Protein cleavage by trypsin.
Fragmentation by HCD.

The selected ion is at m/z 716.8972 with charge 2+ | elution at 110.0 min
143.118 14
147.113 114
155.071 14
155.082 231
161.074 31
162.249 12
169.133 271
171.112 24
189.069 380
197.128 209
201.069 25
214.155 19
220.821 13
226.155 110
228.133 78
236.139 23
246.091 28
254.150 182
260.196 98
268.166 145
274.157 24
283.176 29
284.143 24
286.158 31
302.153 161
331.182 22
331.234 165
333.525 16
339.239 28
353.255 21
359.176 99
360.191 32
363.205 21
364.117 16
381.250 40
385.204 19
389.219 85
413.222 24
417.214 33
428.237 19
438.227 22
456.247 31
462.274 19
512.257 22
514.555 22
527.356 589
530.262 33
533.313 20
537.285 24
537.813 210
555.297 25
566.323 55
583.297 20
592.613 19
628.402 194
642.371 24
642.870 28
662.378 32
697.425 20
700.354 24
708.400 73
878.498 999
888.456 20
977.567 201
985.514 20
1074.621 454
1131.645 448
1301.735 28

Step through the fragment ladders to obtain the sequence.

At charge 2+, a precursor m/z of 716.8972 gives a neutral mass of 1431.780 Da.

y series (read from the C-terminus; start 19.018, water plus a proton):
y1 147.113: +128.095 = K
y2 260.196: +113.083 = L/I
y3 331.234: +71.038 = A
y5 527.356: +196.122 = a gap, perhaps P + V
y6 628.402: +101.046 = T
y8 878.498: +250.096 = a gap, perhaps S + Y
y9 977.567: +99.069 = V
y10 1074.621: +97.054 = P
y11 1131.645: +57.024 = G
y13 1301.735: +170.090 = a gap, perhaps A + V, or G + L/I
Difference between MH+ and the last y ion: 131.05 = M

Reading the b ions from the N-terminus, with a proton (1.007) as the start:
b2 189.069: +188.062 = a gap, perhaps G + M, or S + T
b3 302.153: +113.084 = L/I
b4 359.176: +57.023 = G
b6 555.297: +196.121 = a gap, perhaps P + V

The complement of y 1301.735 lies 57.01 from b 189.069: G

Reading, N- to C-terminus: MGLGPV<250.096>T<196.122>ALK (unresolved stretches are given as masses). L stands for leucine or isoleucine, which have the same mass.

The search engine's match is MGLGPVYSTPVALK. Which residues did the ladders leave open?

250.096 = YS (calculated 250.095)
196.122 = PV (calculated 196.121)
Calculated mass 1431.780 Da; observed 1431.780 Da.

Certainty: very strong
Explained peaks: 147.11 -> y1 +K; 260.20 -> y2 +L; 331.23 -> y3 +A; 527.36 -> y5 +PV; 628.40 -> y6 +T; 878.50 -> y8 +YS; 977.57 -> y9 +V; 1074.62 -> y10 +P; 537.81 -> y10 2+; 1131.65 -> y11 +G; 566.32 -> y11 2+; 1301.74 -> y13 +GL; 189.07 -> b2 +MG; 302.15 -> b3 +L; 359.18 -> b4 +G; 555.30 -> b6 +PV; 697.43 -> y7-H2O; 642.37 -> y13-H2O 2+; 642.87 -> y13-NH3 2+; 284.14 -> b3-H2O; 537.29 -> b6-H2O; 700.35 -> b7-H2O; 161.07 -> a2; 274.16 -> a3; 331.18 -> a4; 143.12 -> int(GL-CO); 155.08 -> int(GP); 169.13 -> int(PV-CO); 171.11 -> int(GL); 197.13 -> int(PV); 228.13 -> int(GLG); 254.15 -> int(GPV); 268.17 -> int(LGP); 360.19 -> int(PVY); 381.25 -> int(PVAL); 417.21 -> int(GPVY)